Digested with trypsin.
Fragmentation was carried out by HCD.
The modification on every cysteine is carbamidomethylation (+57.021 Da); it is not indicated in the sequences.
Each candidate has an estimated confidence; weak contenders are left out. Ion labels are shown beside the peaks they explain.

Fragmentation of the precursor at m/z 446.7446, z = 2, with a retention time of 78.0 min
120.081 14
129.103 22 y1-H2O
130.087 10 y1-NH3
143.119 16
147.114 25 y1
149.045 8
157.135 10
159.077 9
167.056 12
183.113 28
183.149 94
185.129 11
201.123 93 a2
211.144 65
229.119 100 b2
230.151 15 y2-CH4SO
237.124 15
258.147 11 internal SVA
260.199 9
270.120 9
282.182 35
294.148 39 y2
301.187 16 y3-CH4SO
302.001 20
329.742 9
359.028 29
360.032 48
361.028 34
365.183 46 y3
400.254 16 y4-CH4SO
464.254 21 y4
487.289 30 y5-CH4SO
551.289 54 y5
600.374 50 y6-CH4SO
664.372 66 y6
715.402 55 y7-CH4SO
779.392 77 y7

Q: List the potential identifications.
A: IDLSVAM(ox)K 0.98

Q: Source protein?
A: Titin (TTN, Q8WZ42), residues 20222 to 20229.

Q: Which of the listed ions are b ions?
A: b2.